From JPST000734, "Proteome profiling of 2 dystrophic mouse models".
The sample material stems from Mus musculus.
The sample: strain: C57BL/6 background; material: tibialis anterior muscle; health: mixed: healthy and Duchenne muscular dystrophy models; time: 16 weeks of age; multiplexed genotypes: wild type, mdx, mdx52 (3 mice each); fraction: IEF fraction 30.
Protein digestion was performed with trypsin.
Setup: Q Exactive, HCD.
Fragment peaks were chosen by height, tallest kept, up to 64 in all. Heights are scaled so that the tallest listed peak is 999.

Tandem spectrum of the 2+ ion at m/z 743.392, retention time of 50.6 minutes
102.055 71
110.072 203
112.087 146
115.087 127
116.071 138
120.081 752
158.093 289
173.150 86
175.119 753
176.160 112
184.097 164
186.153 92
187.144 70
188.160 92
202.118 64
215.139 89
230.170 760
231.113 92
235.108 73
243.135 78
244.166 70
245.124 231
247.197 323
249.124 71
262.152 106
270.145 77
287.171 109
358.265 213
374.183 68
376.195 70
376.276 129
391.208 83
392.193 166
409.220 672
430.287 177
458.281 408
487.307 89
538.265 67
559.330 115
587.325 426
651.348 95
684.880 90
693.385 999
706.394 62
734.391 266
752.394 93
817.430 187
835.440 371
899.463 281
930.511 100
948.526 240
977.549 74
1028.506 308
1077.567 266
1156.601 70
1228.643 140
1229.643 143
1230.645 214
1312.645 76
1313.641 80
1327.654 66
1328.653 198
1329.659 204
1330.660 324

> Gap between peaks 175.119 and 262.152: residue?
The interval measures 87.033 and matches serine (S), residue mass 87.032.

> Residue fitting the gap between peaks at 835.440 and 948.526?
The two peaks differ by 113.086; this matches leucine or isoleucine (L/I), residue mass 113.084.

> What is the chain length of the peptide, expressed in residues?
Length: 9 residues.

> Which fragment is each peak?
  175.12 y1
  262.15 y2
  409.22 y3
  538.27 y4
  651.35 y5
  752.39 y6
  899.46 y7
  1028.51 y8
  458.28 b1
  587.33 b2
  734.39 b3
  835.44 b4
  948.53 b5
  1077.57 b6
  158.09 y1-NH3
  245.12 y2-NH3
  391.21 y3-H2O
  392.19 y3-NH3
  817.43 b4-H2O
  930.51 b5-H2O
  430.29 a1
  559.33 a2
  706.39 a3
  187.14 int. TL-CO
  215.14 int. TL
  231.11 int. FT-H2O
  235.11 int. FS
  243.14 int. LE
  249.12 int. FT
  102.06 immonium E
  112.09 immonium R-NH3
  120.08 immonium F
  230.17 tag ion

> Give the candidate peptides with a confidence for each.
[+229.1629]-K[+100.0160]EFTLEFSR
Chance of being right: 90%
Runners-up: -